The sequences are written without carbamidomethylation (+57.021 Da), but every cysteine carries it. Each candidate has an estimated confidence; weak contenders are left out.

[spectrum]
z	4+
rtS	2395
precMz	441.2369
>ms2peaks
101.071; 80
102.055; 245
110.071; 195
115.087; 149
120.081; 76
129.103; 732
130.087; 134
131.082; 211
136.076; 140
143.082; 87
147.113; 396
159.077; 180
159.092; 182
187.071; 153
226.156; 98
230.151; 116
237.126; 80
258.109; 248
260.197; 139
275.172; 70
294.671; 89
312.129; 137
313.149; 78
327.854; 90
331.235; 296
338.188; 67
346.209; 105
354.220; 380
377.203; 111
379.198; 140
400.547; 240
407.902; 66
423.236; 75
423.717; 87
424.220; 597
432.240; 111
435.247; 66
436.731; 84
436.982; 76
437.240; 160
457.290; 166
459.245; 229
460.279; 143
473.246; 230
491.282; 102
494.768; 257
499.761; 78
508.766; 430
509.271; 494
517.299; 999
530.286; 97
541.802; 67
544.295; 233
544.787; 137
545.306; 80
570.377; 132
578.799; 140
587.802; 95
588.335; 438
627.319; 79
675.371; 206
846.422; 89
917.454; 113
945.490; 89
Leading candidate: TKEKTEEVAASAGEALK [99%]
PTMs: none; Formula: C74H128N20O29; Theoretical neutral mass: 1760.9156 Da; Error: +1.6 ppm; Share of listed intensity explained: 52%; Bond coverage: 12 of 16; Order not fixed by the main ion series: T1-K2, E3-T5
Annotated peaks:
517.299: y5
129.103: y1-18
509.271: b9(2+) iso1
588.335: b5
508.766: b9(2+)
147.113: y1
331.235: y3
258.109: internal AGE
102.055: E immonium
473.246: b8(2+)
675.371: y7
460.279: y4
578.799: b11-18(2+)
260.197: y2
130.087: y1-17
230.151: b2
587.802: b11(2+)
846.422: b7
945.490: b8
294.671: b5(2+)
423.717: b7(2+)
436.731: prec-18(4+)
499.761: b9-18(2+)
436.982: prec-17(4+)
338.188: y7(2+)

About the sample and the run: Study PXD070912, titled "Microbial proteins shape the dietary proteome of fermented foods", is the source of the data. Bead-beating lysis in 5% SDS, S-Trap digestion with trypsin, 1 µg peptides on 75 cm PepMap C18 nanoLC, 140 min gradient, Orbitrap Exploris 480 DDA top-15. Sample details: material: tempeh; extract: SDS lysate, S-Trap tryptic peptides. The protease here was trypsin. The fragmentation method was HCD, and the measurements were made on Orbitrap Exploris 480.